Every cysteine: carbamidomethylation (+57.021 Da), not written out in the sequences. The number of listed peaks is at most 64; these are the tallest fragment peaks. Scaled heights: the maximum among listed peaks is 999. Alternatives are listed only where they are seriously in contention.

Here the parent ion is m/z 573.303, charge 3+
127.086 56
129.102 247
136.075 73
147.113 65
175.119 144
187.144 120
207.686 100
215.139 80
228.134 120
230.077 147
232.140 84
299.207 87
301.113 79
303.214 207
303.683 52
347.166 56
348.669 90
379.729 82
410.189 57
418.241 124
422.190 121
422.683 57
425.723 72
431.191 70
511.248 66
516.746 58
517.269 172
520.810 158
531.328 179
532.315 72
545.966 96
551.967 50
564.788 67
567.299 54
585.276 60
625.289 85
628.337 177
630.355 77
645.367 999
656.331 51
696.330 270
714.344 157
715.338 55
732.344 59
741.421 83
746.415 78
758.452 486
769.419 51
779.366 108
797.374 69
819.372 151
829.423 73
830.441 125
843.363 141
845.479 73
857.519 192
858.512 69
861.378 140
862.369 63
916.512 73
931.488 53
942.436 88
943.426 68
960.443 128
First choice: EGDKVNAM[+15.9949]VINIDRK - 99%
PTMs: oxidation on M8 | Elemental formula: C71H124N22O25S | Theoretical neutral mass: 1716.8829 Da | Cleavages seen: 8 of 14 | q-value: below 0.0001
Identified fragments: 645.367 y5 | 758.452 y6 | 696.330 b7-H2O | 129.102 y1-H2O | 303.214 y2 | 857.519 y7 | 531.328 y4 | 628.337 y5-NH3 | 714.344 b7 | 843.363 b8-H2O | 861.378 b8 | 960.443 b9 | 418.241 y3 | 422.190 b8-H2O²⁺ | 228.134 internal IN | 348.669 b7-H2O²⁺ | 942.436 b9-H2O | 625.289 b6-H2O | 741.421 y6-NH3 | 379.729 y6²⁺ | 431.191 b8²⁺ | 797.374 b8-CH4SO | 943.426 b9-NH3 | 511.248 b5-H2O | 147.113 y1 | 567.299 p-H2O³⁺ | 551.967 p-CH4SO³⁺

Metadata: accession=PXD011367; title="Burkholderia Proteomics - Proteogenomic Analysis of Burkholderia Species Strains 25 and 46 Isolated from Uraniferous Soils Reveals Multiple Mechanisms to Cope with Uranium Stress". The sample derives from Burkholderia sp. H5.7(2011). Sample conditions: strain: SRS-46; genome: SAMN08567954; material: cells; treatment: uranyl nitrate; dose: 1000 µM uranium; time: 1 day; medium: 4 M medium with 0.04% yeast extract. Digestion protease: trypsin. Instrument of acquisition: Q Exactive.